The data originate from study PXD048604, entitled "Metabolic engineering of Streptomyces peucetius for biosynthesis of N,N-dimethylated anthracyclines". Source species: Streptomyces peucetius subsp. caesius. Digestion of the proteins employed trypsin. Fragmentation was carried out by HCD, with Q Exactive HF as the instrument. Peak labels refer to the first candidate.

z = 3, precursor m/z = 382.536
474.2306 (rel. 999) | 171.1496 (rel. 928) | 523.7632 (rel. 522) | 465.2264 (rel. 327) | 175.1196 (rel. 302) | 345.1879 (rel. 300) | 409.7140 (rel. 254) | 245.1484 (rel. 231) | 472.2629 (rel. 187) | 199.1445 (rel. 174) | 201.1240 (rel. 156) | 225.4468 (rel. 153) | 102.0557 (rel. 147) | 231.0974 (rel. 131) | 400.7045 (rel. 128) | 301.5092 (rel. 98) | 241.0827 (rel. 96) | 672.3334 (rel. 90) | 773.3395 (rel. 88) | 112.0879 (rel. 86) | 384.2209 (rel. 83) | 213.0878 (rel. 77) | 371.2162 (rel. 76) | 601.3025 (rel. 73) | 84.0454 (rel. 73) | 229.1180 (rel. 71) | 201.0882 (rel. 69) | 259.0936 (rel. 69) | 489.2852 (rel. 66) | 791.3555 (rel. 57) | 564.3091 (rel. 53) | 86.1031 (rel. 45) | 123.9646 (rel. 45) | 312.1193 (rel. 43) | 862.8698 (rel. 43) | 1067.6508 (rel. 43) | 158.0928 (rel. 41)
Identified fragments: 84.0454 -> imm(E-H2O), 102.0557 -> imm(E), 112.0879 -> imm(R-NH3), 158.0928 -> y1-NH3, 171.1496 -> a2, 175.1196 -> y1, 199.1445 -> b2, 201.0882 -> int EA, 201.1240 -> int VE-CO, 213.0878 -> int ET-H2O, 229.1180 -> int VE, 231.0974 -> int ET, 241.0827 -> int EE-H2O, 245.1484 -> y4^2, 259.0936 -> int EE, 345.1879 -> y6^2, 371.2162 -> y3-NH3, 400.7045 -> y7-H2O^2, 409.7140 -> y7^2, 465.2264 -> y8-H2O^2, 472.2629 -> y4-NH3, 474.2306 -> y8^2, 489.2852 -> y4, 523.7632 -> y9^2, 601.3025 -> y5-NH3, 672.3334 -> y6-NH3
Best candidate: VVEEAETGRR, 99%
Modified residues: none | Elemental formula: C46H80N16O18 | Monoisotopic mass: 1144.5836 Da | Intensity explained: 88% | Cleavages seen: 6 of 9 | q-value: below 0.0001 | Precursor neutral mass: 1144.586 Da